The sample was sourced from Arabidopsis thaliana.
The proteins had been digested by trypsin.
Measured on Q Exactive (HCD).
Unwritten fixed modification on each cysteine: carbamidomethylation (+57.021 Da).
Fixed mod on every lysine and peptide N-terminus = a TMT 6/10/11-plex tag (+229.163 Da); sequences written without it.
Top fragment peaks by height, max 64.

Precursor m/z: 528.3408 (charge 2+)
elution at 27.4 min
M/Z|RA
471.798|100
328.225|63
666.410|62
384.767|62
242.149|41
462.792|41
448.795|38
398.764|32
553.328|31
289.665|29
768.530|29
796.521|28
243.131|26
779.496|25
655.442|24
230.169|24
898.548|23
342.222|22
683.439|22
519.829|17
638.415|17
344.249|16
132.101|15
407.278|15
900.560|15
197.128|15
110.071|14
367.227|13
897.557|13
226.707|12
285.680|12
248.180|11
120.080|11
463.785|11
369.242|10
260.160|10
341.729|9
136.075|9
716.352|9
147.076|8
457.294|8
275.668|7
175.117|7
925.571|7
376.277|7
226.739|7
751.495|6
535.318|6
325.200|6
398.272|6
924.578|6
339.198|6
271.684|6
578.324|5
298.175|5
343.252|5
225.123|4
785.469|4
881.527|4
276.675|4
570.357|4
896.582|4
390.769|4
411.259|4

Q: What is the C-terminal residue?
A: L/I, leucine or isoleucine.

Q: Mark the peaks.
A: 132.10 y1; 260.16 y2; 570.36 b3; 683.44 b4; 342.22 b4++; 796.52 b5; 398.76 b5++; 924.58 b6; 462.79 b6++; 242.15 y2-H2O; 243.13 y2-NH3; 553.33 b3-NH3; 666.41 b4-NH3; 779.50 b5-NH3; 655.44 a4; 768.53 a5; 896.58 a6; 519.83 precursor-NH3++; 298.18 internal PSL; 411.26 internal PSLL; 230.17 whole tag; 925.57 b6 isotope

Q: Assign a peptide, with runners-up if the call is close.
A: {"RPSLLQL": 0.95}

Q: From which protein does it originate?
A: Probable NOT transcription complex subunit VIP2 (VIP2, Q9FPW4), residues 608 to 614 (not unique: other genes encoding it, 1).

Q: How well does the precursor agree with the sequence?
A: From the calculated m/z, 528.3424, an error of -3.0 ppm follows.

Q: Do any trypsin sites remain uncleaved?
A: There are none.

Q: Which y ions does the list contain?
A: y1 and y2.